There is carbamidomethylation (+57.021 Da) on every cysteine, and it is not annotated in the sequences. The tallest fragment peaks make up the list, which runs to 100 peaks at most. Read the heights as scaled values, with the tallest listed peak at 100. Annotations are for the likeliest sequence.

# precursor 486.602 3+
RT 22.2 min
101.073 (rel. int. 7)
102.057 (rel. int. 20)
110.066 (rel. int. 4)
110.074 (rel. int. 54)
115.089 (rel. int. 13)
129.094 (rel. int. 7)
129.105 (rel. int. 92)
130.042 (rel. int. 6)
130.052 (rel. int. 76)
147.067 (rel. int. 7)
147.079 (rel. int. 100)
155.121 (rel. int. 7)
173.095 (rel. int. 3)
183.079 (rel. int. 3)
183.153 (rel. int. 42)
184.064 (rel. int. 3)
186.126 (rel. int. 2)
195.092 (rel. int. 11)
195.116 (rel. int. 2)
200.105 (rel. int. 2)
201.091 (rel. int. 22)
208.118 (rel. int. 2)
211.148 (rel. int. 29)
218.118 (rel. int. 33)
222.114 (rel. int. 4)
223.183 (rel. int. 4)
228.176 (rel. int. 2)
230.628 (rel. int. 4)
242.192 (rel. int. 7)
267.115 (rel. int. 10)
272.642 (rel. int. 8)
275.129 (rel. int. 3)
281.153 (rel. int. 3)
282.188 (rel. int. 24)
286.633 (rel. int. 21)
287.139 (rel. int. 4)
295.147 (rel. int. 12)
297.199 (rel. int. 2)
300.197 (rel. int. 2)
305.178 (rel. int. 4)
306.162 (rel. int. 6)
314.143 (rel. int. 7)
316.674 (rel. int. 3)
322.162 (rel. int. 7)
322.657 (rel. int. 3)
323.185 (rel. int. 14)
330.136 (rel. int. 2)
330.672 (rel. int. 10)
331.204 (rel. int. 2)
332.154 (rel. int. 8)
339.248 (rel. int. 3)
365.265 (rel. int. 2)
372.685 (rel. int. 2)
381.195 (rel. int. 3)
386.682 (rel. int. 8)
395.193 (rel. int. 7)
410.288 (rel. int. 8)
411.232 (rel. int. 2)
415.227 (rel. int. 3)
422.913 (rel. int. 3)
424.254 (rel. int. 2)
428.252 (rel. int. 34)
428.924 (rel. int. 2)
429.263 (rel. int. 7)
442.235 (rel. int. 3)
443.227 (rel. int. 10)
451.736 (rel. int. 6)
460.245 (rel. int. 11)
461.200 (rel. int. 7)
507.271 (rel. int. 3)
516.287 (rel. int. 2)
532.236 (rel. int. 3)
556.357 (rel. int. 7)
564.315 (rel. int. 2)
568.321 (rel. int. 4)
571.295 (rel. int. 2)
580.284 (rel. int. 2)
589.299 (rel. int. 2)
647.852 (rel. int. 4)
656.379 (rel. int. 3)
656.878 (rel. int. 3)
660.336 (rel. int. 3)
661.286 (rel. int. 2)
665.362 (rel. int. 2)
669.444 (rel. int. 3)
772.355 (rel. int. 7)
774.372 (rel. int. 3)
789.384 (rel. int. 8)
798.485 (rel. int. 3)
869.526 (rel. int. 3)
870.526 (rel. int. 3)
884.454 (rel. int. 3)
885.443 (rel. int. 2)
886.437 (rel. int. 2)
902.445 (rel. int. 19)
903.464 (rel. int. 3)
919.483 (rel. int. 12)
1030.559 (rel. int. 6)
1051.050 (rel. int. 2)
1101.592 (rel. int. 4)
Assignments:
mz,ion
101.073,immonium Q
102.057,immonium E
110.074,immonium H
130.052,y1-NH3
147.079,y1
183.153,internal-PL-CO
186.126,b2
195.092,internal-GH
200.105,y2-H2O
201.091,y2-NH3
211.148,internal-PL
218.118,y2
222.114,b4-NH3^2
230.628,b4^2
242.192,internal-LK
267.115,internal-HE
275.129,internal-HH
282.188,internal-PLA
286.633,b5-NH3^2
295.147,b5^2
305.178,b3-H2O
306.162,b3-NH3
322.162,b6-NH3^2
323.185,b3
330.136,internal-EAE
330.672,b6^2
331.204,y3
332.154,internal-GHH
386.682,b7-NH3^2
395.193,b7^2
411.232,y4-NH3
428.252,y4
442.235,b4-H2O
443.227,b4-NH3
451.736,b8^2
460.245,b4
461.200,internal-GHHE
507.271,b9-NH3^2
556.357,y5
564.315,b10^2
568.321,y10^2
589.299,b5
647.852,b12-NH3^2
656.379,b12^2
656.878,b12^2 isotope
660.336,b6
665.362,y12^2
669.444,y6
772.355,b7-NH3
789.384,b7
798.485,y7
869.526,y8
870.526,y8 isotope
884.454,b8-H2O
885.443,b8-NH3
902.445,b8
1030.559,b9
Top hit: KGHHEAELKPLAQ
ID confidence: firm, 99%
Other possibilities: none close
Formula: C64H104N20O19
Calculated monoisotopic mass: 1456.7787 Da
Explained intensity: 73%
Backbone bonds with an ion: 12 of 12
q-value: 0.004
Termini: one end was not made by the enzyme
Order taken from the database: none

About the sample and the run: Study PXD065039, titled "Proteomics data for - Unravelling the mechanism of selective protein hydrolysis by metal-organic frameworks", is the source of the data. The biological material was derived from Bos taurus. Sample details: material: purified myoglobin; treatment: UiO-66 hydrolysis. The protein sample was treated with trypsin for digestion. For these measurements the instrument was Q Exactive HF.